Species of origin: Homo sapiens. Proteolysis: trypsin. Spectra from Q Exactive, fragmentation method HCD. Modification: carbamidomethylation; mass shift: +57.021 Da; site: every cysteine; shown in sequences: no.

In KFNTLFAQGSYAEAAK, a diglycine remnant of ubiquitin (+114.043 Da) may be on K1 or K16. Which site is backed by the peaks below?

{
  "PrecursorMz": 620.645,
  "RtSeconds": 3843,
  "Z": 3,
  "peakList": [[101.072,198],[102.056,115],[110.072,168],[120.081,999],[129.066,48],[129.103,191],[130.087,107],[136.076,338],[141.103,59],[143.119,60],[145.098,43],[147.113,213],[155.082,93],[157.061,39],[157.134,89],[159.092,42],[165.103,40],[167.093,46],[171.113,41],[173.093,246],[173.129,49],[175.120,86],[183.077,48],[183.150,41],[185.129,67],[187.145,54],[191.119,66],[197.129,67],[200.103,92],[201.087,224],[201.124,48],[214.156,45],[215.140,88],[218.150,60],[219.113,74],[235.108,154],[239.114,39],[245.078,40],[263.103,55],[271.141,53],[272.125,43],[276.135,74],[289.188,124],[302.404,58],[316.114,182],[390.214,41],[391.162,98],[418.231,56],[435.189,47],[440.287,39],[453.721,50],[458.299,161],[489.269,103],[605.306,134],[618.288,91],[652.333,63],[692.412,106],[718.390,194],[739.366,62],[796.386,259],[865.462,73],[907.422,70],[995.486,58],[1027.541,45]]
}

Placement on K1 fits y1 at 147.113, b5 at 718.390 and y8 at 796.386; placement on K16 does not. The modification is placed on K1, which gives K(gg)FNTLFAQGSYAEAAK.

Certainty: 90%
Peak assignments: 120.081 = F immonium, 136.076 = Y immonium, 796.386 = y8, 173.093 = internal AE-CO, 201.087 = internal AE, 147.113 = y1, 101.072 = Q immonium, 718.390 = b5, 129.103 = y1-H2O, 235.108 = internal YA, 605.306 = b4, 289.188 = y3, 102.056 = E immonium, 130.087 = y1-NH3, 489.269 = y5, 200.103 = internal AQ, 215.140 = internal TL, 219.113 = internal FA, 865.462 = b6, 907.422 = y9-NH3, 197.129 = internal TL-H2O, 191.119 = internal FA-CO, 652.333 = y6, 739.366 = y7, 218.150 = y2, 995.486 = y10, 418.231 = y4, 187.145 = internal TL-CO, 453.721 = y9-H2O++, 183.077 = internal AE-H2O, 201.124 = y2-NH3, 435.189 = internal YAEA, 145.098 = y3++, 272.125 = internal AEA, 390.214 = b2